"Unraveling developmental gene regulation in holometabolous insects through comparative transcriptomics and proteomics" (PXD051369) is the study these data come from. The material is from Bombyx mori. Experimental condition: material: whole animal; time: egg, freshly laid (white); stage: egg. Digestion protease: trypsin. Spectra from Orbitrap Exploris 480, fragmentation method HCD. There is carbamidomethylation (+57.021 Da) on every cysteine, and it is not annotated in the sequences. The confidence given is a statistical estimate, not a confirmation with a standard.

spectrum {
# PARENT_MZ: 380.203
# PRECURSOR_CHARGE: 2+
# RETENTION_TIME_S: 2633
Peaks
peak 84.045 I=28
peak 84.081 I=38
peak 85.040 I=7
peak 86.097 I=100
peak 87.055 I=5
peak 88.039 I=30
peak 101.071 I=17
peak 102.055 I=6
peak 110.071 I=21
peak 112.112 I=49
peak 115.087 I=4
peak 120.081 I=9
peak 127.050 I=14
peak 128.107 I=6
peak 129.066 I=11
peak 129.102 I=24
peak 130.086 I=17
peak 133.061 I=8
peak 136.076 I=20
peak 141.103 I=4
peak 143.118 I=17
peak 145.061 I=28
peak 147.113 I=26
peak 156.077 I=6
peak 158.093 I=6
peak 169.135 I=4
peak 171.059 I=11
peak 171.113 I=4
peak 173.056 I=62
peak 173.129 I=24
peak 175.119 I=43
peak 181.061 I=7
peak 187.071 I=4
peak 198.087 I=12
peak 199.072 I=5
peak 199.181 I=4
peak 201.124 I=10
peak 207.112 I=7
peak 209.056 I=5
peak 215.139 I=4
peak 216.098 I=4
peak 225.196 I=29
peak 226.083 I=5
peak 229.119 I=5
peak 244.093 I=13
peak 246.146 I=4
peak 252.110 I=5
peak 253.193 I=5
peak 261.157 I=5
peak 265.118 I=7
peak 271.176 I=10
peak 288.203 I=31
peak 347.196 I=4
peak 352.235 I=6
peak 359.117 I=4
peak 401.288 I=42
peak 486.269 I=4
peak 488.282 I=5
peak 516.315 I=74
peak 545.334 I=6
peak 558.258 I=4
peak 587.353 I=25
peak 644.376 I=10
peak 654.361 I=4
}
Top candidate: DGADIIR [0.99]
Backbone bonds with an ion: 6 of 6; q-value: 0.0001; Protein match: Ornithine aminotransferase (101738901, A0A8R2ASW3); Organism: Bombyx mori
Peak labels: 175.119 y1, 288.203 y2, 401.288 y3, 516.315 y4, 587.353 y5, 644.376 y6, 173.056 b2, 244.093 b3, 359.117 b4, 158.093 y1-NH3, 271.176 y2-NH3, 226.083 b3-H2O, 88.039 a1, 145.061 a2, 216.098 a3, 101.071 internal-GA-CO, 129.066 internal-GA, 187.071 internal-AD, 201.124 internal-DI-CO, 229.119 internal-DI, 86.097 immonium L/I